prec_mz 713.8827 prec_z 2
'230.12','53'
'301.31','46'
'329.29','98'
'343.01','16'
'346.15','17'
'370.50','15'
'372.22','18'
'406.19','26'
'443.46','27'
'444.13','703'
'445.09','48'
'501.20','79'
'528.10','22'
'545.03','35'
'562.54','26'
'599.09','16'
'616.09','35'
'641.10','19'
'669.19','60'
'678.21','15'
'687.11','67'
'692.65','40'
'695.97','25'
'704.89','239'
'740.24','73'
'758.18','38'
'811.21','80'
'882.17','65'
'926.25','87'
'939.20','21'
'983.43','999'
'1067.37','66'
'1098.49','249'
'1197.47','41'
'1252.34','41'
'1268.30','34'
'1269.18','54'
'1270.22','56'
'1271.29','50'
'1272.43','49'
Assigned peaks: 329.29 b1, 343.01 y4-17, 444.13 b2, 445.09 b2 isotope, 501.20 b3, 528.10 y6-17, 545.03 y6, 599.09 y7-17, 616.09 y7, 669.19 b5, 687.11 y8, 704.89 precursor-18^2+, 740.24 b6, 758.18 y9, 811.21 b7, 882.17 b8, 926.25 y11, 939.20 b9, 983.43 y12, 1067.37 b10, 1098.49 y13, 1252.34 b13
Rank 1: [+229.1629]-VDGPAAAAGQGGAR
Match confidence: secure, 99%
Molecular formula: C56[13C]4H100N19[15N]O20 | Monoisotopic mass: 1425.7527 Da | Source protein: Leucine-rich repeat and immunoglobulin-like domain-containing nogo receptor-interacting protein 3 (Lingo3, Q6GQU6) | Location: 569-582 | Protein's organism: Mus musculus | Measured neutral mass: 1425.751 Da

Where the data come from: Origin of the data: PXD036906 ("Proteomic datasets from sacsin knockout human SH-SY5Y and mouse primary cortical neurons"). The sample was obtained from Mus musculus. The protease here was trypsin. Tandem mass spectra were obtained by CID. Expect fragment mass errors of up to 0.5 m/z.